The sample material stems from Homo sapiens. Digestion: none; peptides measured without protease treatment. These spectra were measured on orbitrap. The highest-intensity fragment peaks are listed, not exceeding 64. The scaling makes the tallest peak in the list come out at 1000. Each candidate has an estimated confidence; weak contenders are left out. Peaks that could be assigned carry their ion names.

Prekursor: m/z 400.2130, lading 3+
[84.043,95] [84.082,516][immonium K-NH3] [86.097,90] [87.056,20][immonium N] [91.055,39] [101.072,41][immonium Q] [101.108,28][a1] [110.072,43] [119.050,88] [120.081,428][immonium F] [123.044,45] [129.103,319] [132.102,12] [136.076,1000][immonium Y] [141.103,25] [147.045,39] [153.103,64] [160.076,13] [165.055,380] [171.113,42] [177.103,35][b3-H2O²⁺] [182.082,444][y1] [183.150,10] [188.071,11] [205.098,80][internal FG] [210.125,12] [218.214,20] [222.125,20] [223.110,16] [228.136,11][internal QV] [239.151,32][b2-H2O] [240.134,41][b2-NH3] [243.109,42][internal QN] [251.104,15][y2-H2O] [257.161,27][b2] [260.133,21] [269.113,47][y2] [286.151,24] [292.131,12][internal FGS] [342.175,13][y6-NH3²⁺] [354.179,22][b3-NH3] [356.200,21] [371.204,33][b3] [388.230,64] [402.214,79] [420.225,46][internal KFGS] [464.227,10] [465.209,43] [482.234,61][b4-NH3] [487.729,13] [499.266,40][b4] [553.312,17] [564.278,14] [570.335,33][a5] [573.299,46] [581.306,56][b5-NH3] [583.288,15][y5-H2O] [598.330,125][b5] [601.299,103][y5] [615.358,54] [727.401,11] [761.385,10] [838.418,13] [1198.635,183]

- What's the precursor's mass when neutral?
  The m/z less the proton mass (1.00728), all multiplied by 3, is 1197.617 Da.

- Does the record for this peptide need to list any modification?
  No modification to report.

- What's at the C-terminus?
  Tyrosine, written Y.

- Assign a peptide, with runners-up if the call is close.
  KQNQVKFGSY (confidence 99%)

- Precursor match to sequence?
  Computed m/z 400.2120, giving +2.5 ppm error.